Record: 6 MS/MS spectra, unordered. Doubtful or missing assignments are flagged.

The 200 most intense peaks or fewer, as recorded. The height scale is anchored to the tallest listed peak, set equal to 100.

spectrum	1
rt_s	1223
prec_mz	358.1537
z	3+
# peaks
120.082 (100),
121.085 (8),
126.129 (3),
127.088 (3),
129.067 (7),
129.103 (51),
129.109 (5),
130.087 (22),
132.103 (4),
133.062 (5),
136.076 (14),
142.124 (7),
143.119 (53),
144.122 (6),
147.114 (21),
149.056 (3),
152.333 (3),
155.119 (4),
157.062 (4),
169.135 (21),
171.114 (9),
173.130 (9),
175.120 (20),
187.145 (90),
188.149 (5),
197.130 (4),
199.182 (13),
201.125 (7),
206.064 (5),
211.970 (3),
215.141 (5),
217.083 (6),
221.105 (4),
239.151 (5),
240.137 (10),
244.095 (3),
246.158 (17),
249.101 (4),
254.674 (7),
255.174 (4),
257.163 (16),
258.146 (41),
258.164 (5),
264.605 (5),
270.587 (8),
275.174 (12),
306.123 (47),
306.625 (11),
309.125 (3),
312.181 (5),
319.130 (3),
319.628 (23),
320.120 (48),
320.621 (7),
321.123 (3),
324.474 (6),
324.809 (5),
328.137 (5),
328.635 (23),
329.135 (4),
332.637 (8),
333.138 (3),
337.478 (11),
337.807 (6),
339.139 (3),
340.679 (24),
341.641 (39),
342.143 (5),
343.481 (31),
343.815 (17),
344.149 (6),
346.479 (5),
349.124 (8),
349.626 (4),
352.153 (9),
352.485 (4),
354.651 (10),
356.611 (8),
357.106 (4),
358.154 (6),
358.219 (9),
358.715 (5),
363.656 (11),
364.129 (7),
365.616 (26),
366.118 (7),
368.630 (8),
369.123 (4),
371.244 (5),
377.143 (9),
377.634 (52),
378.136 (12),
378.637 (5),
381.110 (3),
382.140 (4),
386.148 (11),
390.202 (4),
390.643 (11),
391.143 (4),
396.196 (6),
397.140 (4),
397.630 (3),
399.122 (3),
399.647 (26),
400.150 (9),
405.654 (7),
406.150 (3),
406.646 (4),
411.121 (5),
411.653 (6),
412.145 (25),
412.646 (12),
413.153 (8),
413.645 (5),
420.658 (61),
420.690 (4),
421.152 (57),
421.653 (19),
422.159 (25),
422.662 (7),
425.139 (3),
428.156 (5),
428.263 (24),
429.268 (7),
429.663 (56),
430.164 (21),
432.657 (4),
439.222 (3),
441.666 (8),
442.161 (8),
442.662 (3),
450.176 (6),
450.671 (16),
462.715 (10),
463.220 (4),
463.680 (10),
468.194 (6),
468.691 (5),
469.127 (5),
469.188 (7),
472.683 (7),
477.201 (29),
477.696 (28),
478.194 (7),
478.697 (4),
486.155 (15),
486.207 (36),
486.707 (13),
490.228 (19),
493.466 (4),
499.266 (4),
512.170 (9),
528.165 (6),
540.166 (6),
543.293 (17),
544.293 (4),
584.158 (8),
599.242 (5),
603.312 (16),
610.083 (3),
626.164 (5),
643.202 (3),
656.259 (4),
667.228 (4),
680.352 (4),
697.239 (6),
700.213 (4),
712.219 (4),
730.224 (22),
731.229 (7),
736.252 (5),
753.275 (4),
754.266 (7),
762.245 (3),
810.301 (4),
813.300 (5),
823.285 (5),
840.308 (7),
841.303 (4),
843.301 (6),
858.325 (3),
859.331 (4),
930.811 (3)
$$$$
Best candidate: TLSDVEDQK with a calcium ion in place of two protons (+37.947 Da); the site is not settled
Certainty: good, 90%
Alternative assignments: nothing close
Ion assignments:
129.103,y1-18
130.087,y1-17
147.114,y1
187.145,a2
188.149,a2+i
197.130,b2-18
215.141,b2
257.163,y2-18
258.146,y2-17
258.164,y2-18+i
270.587,y4-17^2
275.174,y2
319.628,y5-18^2
320.120,y5-17^2
320.621,y5-17^2+i
321.123,y5-17^2+2i
324.474,y8^3
324.809,y8^3+i
328.635,y5^2
329.135,y5^2+i
352.153,prec-18^3
352.485,prec-18^3+i
358.154,prec^3
377.143,y6-18^2
377.634,y6-17^2
378.136,y6-17^2+i
378.637,y6-17^2+2i
386.148,y6^2
390.202,y3
420.658,y7-18^2
421.152,y7-17^2
421.653,y7-17^2+i
429.663,y7^2
430.164,y7^2+i
469.127,internal SDVE[Cation:Ca]
477.201,y8-18^2
477.696,y8-17^2
478.194,y8-17^2+i
478.697,y8-17^2+2i
486.207,y8^2
486.707,y8^2+i
540.166,y4-17
656.259,y5
753.275,y6-18
754.266,y6-17
840.308,y7-18
858.325,y7

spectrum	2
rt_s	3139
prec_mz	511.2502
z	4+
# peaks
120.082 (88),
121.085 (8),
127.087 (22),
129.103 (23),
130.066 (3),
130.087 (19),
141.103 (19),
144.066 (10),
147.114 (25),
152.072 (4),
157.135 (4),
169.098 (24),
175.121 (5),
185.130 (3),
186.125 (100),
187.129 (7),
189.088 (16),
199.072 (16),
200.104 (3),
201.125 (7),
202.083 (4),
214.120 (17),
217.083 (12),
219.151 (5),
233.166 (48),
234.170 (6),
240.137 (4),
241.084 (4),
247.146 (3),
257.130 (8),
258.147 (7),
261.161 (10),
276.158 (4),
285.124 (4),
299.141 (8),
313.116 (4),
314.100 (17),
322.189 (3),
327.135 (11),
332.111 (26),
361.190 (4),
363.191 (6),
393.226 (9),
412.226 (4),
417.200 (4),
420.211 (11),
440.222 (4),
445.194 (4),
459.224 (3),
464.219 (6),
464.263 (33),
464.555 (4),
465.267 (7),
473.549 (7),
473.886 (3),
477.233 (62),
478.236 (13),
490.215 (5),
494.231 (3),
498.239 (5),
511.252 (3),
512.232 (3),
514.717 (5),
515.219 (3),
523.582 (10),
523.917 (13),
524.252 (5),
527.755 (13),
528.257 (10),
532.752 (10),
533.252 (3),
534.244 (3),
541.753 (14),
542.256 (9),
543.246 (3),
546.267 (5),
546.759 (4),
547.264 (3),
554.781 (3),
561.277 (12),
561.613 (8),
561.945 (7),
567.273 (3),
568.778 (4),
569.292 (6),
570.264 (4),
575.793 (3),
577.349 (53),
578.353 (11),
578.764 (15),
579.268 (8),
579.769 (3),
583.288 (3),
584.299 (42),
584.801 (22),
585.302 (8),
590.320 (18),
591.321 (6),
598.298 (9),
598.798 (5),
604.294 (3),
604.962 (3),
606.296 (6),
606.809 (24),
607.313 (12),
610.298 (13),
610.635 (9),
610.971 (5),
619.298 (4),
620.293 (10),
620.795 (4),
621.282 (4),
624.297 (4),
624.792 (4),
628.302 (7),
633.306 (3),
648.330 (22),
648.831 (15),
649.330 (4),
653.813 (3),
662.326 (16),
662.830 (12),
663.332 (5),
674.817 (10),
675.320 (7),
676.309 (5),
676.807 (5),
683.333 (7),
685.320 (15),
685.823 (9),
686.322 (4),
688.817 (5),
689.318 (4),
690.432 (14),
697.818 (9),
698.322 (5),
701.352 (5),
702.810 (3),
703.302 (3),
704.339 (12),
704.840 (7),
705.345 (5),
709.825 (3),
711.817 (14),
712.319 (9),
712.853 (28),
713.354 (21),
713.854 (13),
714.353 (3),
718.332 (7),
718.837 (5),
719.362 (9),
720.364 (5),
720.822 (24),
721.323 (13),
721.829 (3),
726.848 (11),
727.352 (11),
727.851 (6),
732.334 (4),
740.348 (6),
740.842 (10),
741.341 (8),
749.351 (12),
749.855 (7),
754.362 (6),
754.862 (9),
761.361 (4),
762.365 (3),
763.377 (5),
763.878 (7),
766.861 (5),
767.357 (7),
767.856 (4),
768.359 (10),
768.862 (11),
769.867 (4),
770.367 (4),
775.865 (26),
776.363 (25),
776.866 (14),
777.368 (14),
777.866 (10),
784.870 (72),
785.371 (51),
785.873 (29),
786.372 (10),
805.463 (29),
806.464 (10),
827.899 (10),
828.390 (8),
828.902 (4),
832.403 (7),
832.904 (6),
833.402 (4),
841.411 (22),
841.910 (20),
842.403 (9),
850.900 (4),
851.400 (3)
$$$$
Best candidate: NVFIAQNVASLQELGGSEK, carrying a calcium ion in place of two protons (+37.947 Da) at an undetermined site
Certainty: good, 90%
Alternative assignments: nothing close
Ion assignments:
120.082,imm F
121.085,imm F+i
129.103,y1-18
130.087,y1-17
147.114,y1
186.125,a2
187.129,a2+i
202.083,internal GGS
214.120,b2
258.147,y2-18
276.158,y2
361.190,b3
363.191,y3
420.211,y4
459.224,y5-18
477.233,y5
478.236,y5+i
511.252,prec^4
534.244,y10-18^2
543.246,y10^2
578.764,y11^2
579.268,y11^2+i
579.769,y11^2+2i
590.320,y6
591.321,y6+i
619.298,y12-18^2
628.302,y12^2
676.309,y13-18^2
676.807,y13-18^2+i
685.320,y13^2
685.823,y13^2+i
686.322,y13^2+2i
740.348,y14-18^2
740.842,y14-17^2
741.341,y14-17^2+i
749.351,y14^2
749.855,y14^2+i
775.865,y15-18^2
776.363,y15-18^2+i
776.866,y15-18^2+2i
777.368,y15-18^2+3i
784.870,y15^2
785.371,y15^2+i
785.873,y15^2+2i
786.372,y15^2+3i
832.403,y16-18^2
832.904,y16-18^2+i
833.402,y16-18^2+2i
841.411,y16^2
841.910,y16^2+i

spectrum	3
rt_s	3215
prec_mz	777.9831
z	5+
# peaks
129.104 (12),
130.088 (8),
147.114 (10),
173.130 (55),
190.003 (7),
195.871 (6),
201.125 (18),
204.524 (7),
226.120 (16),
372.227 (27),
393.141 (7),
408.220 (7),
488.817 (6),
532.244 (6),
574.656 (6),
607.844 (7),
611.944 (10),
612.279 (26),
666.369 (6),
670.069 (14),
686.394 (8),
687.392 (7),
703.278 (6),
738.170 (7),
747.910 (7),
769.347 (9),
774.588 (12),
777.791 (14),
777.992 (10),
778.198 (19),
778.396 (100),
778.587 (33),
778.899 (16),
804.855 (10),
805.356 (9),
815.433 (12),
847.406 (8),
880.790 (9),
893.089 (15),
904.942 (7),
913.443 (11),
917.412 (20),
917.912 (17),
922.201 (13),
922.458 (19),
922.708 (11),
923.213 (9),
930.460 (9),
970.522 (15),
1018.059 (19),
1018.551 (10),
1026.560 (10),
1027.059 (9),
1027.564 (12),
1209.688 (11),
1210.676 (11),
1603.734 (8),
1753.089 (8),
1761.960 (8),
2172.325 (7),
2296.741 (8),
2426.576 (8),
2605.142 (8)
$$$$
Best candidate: SIAIMRPN[Deamidated]NLVHFTESKLPQMETEGMDEGKEPQK
Certainty: tentative, 40%
Alternative assignments: SIAIMRPNN[Deamidated]LVHFTESKLPQMETEGMDEGKEPQK - speculative, 30%; SIAIMRPNNLVHFTESKLPQMETEGMDEGKEPQK selected as M+1 - speculative, 5%
Ion assignments for the leading candidate:
129.104,y1-18
130.088,y1-17
147.114,y1
173.130,a2
201.125,b2
226.120,internal PQ
372.227,y3
408.220,y7^2
611.944,y16^3
686.394,y6
687.392,y6+i
747.910,b13^2
774.588,prec-17^5
777.992,prec^5
778.198,prec^5+i
804.855,y14^2
805.356,y14^2+i
815.433,y7
913.443,y8-17
917.412,y16^2
917.912,y16^2+i
930.460,y8
970.522,b17^2
1018.059,b18-18^2
1210.676,b11

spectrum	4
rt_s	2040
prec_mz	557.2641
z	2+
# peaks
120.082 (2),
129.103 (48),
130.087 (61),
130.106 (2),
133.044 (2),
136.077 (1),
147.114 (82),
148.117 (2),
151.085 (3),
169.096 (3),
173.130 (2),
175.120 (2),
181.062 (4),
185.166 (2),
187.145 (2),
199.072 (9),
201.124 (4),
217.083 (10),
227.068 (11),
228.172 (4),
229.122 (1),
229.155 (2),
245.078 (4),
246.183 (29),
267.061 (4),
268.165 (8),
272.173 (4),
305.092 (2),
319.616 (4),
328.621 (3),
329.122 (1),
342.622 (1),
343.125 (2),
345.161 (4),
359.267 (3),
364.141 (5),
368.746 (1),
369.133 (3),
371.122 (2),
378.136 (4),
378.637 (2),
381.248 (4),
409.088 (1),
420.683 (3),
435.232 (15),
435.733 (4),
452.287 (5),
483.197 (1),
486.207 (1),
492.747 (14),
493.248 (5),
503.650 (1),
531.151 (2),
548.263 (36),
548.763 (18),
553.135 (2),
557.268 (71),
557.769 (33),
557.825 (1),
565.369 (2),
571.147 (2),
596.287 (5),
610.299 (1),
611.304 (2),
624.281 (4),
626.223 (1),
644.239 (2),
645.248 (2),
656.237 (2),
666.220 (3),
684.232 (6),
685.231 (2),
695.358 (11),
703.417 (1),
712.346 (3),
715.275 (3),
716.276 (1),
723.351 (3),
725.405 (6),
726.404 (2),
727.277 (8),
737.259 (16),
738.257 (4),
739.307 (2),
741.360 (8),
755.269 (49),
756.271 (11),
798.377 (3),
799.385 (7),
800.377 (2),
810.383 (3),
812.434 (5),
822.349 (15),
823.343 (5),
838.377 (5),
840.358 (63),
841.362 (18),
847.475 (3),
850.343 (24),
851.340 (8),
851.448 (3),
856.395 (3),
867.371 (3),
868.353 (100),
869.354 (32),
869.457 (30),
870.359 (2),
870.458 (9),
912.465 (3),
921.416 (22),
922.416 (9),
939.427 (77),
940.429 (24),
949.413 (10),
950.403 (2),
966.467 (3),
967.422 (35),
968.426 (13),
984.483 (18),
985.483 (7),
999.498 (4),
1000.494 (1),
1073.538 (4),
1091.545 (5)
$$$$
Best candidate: no confident match

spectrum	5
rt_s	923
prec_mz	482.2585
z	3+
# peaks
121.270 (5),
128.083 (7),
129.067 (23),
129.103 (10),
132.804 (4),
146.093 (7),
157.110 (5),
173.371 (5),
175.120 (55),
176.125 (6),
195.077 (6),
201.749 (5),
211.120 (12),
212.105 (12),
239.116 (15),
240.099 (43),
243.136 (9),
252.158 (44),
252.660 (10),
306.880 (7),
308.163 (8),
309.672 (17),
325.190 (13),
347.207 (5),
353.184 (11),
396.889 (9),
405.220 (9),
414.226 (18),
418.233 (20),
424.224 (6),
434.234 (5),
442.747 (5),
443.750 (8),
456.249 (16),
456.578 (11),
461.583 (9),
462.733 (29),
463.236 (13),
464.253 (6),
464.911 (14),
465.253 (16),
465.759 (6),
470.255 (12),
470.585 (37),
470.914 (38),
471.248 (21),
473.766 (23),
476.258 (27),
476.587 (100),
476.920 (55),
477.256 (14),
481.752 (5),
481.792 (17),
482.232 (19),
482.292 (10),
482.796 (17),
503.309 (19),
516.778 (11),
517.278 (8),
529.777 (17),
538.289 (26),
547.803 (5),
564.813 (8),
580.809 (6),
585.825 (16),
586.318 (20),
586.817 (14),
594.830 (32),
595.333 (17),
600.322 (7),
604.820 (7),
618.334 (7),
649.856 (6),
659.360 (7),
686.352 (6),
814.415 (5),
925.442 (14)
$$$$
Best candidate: QQLETARN[Deamidated]ATRR
Certainty: firm, 99%
Alternative assignments: nothing close
Ion assignments:
157.110,y1-18
175.120,y1
176.125,y1+i
239.116,b2-18
240.099,b2-17
243.136,internal LE
252.158,y4^2
252.660,y4^2+i
309.672,y5^2
353.184,b3-17
396.889,y10^3
405.220,b7-18^2
414.226,b7^2
462.733,b8-18^2
463.236,b8-18^2+i
465.253,y8-17^2
465.759,y8-17^2+i
473.766,y8^2
476.258,prec-18^3
476.587,prec-17^3
476.920,prec-17^3+i
477.256,prec-17^3+2i
503.309,y4
529.777,y9-17^2
538.289,y9^2
585.825,y10-18^2
586.318,y10-17^2
586.817,y10-17^2+i
594.830,y10^2
595.333,y10^2+i
600.322,y5-18
618.334,y5
649.856,y11-18^2
925.442,b8-17

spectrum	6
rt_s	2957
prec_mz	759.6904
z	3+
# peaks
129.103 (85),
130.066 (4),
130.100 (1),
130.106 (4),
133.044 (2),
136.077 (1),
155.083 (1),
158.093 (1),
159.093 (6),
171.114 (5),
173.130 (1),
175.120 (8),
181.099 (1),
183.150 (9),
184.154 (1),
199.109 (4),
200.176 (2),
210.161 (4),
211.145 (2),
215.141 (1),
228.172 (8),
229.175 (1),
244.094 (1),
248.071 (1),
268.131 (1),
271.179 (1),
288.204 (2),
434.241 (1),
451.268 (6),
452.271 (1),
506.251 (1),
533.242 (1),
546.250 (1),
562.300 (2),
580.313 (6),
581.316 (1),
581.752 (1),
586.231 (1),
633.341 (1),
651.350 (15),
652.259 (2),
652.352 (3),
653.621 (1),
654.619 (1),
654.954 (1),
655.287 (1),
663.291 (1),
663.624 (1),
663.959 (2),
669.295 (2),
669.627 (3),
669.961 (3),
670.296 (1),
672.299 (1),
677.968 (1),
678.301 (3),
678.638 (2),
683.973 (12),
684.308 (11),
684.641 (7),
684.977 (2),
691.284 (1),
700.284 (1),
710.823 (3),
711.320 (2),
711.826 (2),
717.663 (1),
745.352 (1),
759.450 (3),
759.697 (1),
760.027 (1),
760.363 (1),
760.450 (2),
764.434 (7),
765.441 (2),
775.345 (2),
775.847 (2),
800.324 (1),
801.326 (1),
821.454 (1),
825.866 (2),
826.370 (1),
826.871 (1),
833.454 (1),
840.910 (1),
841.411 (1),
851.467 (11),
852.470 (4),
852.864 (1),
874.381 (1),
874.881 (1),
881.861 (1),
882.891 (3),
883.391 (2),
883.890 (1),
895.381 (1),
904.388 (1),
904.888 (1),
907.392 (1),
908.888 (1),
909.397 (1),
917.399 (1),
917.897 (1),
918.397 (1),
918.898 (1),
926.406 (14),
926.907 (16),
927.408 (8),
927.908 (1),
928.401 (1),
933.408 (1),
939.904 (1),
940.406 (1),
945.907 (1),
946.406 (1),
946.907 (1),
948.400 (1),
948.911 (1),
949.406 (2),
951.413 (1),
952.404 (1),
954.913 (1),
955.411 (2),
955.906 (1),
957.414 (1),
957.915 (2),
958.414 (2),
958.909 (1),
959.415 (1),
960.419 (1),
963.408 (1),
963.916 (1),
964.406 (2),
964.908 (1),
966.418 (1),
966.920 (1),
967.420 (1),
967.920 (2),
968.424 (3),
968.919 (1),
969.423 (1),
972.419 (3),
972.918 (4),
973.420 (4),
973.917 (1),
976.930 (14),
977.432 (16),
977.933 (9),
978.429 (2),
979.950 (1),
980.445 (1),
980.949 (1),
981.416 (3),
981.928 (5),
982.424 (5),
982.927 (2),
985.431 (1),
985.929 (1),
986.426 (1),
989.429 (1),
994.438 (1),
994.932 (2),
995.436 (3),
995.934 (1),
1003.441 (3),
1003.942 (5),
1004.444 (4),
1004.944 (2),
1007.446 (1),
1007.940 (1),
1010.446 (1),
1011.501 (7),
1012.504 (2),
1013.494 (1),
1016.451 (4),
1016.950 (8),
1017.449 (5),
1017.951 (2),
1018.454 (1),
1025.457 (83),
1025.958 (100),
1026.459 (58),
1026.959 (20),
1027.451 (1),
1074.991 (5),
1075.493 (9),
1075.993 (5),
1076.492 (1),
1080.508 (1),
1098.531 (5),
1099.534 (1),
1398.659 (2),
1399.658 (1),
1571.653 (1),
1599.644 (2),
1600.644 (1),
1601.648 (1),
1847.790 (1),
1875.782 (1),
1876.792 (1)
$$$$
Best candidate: KVPTSNTEGGWSC[Carbamidomethyl]SLAEYIR with a sodium ion in place of a proton (+21.982 Da) (unlocalised)
Certainty: good, 90%
Alternative assignments: nothing close
Ion assignments:
133.044,imm C(cam)
136.077,imm Y
158.093,y1-17
159.093,imm W
171.114,internal PT-28
175.120,y1
181.099,internal PT-18
199.109,internal PT
200.176,a2
210.161,b2-18
211.145,b2-17
228.172,b2
229.175,b2+i
248.071,internal SC[Carbamidomethyl]
271.179,y2-17
288.204,y2
434.241,y3-17
451.268,y3
452.271,y3+i
506.251,y8^2
562.300,y4-18
580.313,y4
581.316,y4+i
633.341,y5-18
651.350,y5
652.259,internal PTSNTE[Cation:Na]
652.352,y5+i
683.973,y18^3
684.308,y18^3+i
684.641,y18^3+2i
684.977,y18^3+3i
759.697,prec^3
760.027,prec^3+i
760.363,prec^3+2i
764.434,y6
765.441,y6+i
775.345,y13^2
775.847,y13^2+i
825.866,y14^2
826.370,y14^2+i
826.871,y14^2+2i
833.454,y7-18
851.467,y7
852.470,y7+i
874.381,y15-17^2
874.881,y15-17^2+i
882.891,y15^2
883.391,y15^2+i
883.890,y15^2+2i
917.399,y16-18^2
917.897,y16-17^2
918.397,y16-17^2+i
918.898,y16-17^2+2i
926.406,y16^2
926.907,y16^2+i
927.408,y16^2+2i
927.908,y16^2+3i
967.920,y17-18^2
968.424,y17-17^2
968.919,y17-17^2+i
969.423,y17-17^2+2i
976.930,y17^2
977.432,y17^2+i
977.933,y17^2+2i
978.429,y17^2+3i
986.426,b18-18^2
995.436,b18^2
995.934,b18^2+i
1011.501,y8
1012.504,y8+i
1016.451,y18-18^2
1016.950,y18-17^2
1017.449,y18-17^2+i
1017.951,y18-17^2+2i
1018.454,y18-17^2+3i
1025.457,y18^2
1025.958,y18^2+i
1026.459,y18^2+2i
1026.959,y18^2+3i
1074.991,y19^2
1075.493,y19^2+i
1075.993,y19^2+2i
1076.492,y19^2+3i
1098.531,y9
1099.534,y9+i
1398.659,y12
1399.658,y12+i

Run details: Digest: trypsin. Which instrument and fragmentation? Orbitrap Exploris 480 and HCD.